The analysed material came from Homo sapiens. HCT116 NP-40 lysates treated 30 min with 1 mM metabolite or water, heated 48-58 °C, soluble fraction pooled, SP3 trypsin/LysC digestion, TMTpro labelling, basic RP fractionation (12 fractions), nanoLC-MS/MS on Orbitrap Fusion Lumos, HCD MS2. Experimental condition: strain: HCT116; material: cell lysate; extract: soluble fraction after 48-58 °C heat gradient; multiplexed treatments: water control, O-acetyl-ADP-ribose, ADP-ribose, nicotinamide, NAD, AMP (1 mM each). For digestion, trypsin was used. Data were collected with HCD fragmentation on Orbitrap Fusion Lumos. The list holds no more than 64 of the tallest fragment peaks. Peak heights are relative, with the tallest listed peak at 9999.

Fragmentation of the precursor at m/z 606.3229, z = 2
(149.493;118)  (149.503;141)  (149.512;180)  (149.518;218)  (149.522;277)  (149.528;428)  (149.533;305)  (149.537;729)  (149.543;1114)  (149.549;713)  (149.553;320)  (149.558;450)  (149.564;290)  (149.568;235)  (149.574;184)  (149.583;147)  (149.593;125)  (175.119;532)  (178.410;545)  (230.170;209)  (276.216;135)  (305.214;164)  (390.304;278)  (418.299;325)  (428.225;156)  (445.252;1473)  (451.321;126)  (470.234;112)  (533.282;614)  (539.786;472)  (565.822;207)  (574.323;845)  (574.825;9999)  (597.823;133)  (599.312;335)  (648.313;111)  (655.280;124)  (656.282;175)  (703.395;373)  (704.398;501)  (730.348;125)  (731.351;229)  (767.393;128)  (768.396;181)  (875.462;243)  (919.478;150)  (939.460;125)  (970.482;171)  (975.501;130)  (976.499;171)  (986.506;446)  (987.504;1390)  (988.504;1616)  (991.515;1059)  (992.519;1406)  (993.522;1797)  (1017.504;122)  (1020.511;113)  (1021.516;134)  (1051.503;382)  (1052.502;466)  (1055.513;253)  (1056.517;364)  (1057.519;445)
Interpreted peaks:
* 175.119 = y1+
* 445.252 = y4+
* 418.299 = b1+
* 767.393 = b4+
* 428.225 = y4-NH3+
* 730.348 = y7-CH4SO+
* 703.395 = b4-CH4SO+
* 1020.511 = b7-NH3+
* 390.304 = a1+
* 574.323 = parent-CH4SO++
* 305.214 = whole tag
* 1021.516 = b7-NH3+ iso1
Candidate: [+304.2071]-LM[+15.9949]SDNGVR (0.90)
Modifications: a TMTpro tag on the N-terminus and oxidation on M2
Molecular formula: C43[13C]7H87N13[15N]2O17S
Calculated monoisotopic mass: 1210.6301 Da
Error: +1.0 ppm
Backbone bonds with an ion: 3 of 7
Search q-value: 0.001
From protein: Succinate--CoA ligase [GDP-forming] subunit beta, mitochondrial (SUCLG2, Q96I99)
Species: Homo sapiens
Measured neutral mass: 1210.631 Da
Stretches of unproven order: M2-D4, N5-V7